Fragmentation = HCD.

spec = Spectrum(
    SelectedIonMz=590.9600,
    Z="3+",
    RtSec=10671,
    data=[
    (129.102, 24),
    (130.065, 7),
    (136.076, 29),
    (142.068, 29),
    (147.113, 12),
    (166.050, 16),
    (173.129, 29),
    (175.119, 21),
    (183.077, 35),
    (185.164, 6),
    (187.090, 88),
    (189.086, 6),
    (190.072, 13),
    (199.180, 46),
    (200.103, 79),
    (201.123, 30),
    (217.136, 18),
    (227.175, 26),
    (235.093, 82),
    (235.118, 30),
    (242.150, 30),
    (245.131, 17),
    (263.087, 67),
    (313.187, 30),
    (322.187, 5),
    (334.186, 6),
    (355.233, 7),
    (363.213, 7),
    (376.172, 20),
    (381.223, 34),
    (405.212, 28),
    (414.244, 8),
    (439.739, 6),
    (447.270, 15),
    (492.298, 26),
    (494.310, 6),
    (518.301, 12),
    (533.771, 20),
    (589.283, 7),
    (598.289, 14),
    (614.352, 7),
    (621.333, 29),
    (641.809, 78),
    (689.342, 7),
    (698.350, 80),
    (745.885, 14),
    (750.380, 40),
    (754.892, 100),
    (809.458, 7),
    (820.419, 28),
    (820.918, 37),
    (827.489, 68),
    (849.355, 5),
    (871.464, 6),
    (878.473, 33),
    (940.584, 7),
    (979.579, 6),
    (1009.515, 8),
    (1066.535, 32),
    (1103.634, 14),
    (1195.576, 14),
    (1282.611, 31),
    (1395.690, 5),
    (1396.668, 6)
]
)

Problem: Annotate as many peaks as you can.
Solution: 175.119 = y1 +R, 322.187 = y2 +F, 492.298 = y4 +GL, 621.333 = y5 +E, 750.380 = y6 +E, 878.473 = y7 +K, 439.739 = y7^2+, 1009.515 = y8 +M, 1066.535 = y9 +G, 533.771 = y9^2+, 1195.576 = y10 +E, 598.289 = y10^2+, 1282.611 = y11 +S, 641.809 = y11^2+, 1395.690 = y12 +L, 698.350 = y12^2+, 754.892 = y13^2+ +L, 820.419 = y14^2+ +M, 263.087 = b2 +MM, 376.172 = b3 +L, 589.283 = y10-H2O^2+, 689.342 = y12-H2O^2+, 745.885 = y13-H2O^2+, 235.093 = a2, 173.129 = int. LS-CO, 199.180 = int. LL-CO, 201.123 = int. LS, 217.136 = int. ML-CO, 227.175 = int. LL, 245.131 = int. ML, 820.918 = y14^2+ M+1

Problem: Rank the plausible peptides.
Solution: MMLLSEGMKEEGLFR
Conf.: 99%
Alternatives: none